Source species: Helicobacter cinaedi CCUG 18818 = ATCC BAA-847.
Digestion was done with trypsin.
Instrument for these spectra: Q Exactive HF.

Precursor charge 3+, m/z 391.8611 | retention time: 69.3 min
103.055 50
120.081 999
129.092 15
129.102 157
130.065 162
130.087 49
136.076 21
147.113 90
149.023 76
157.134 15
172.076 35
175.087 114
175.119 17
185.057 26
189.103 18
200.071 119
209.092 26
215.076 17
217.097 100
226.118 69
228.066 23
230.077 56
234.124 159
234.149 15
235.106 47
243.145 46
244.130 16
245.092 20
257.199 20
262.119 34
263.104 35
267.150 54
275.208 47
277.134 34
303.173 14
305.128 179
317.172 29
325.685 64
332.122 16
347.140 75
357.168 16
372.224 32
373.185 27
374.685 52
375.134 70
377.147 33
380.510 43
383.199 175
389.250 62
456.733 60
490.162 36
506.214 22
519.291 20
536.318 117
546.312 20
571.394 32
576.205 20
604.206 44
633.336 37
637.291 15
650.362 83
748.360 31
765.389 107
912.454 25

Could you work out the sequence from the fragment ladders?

A precursor at m/z 391.8611 with charge 3+ means a neutral mass of 1172.561 Da.

y series from the C-terminal end, starting value H2O + H+ (19.018):
y1 147.113: +128.095 = K
y2 275.208: +128.095 = K
y3 389.250: +114.042 = N
y4 536.318: +147.068 = F
y5 650.362: +114.044 = N
y6 765.389: +115.027 = D
y7 912.454: +147.065 = F
Taking the last y ion from MH+ leaves 261.11 = a gap that may be F + N (this step gives no order)

What the steps support is (261.11 Da)FDNFNKK; they leave the rest open.

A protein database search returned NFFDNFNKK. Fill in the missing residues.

Gap 261.11 -> NF (261.111)
Calculated mass 1172.561 Da; observed 1172.561 Da.

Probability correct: 99%
Peak identities: 120.08 imm(F); 129.10 y1-H2O; 130.09 y1-NH3; 147.11 y1; 230.08 int DN; 234.12 a2; 235.11 int FD-CO; 243.15 int NK; 245.09 b2-NH3; 257.20 y2-H2O; 262.12 b2; 263.10 int FD; 275.21 y2; 317.17 y5-NH3++; 325.69 y5++; 372.22 y3-NH3; 374.69 y6-NH3++; 377.15 int FDN; 383.20 y6++; 389.25 y3; 456.73 y7++; 519.29 y4-NH3; 536.32 y4; 633.34 y5-NH3; 650.36 y5; 748.36 y6-NH3; 765.39 y6; 912.45 y7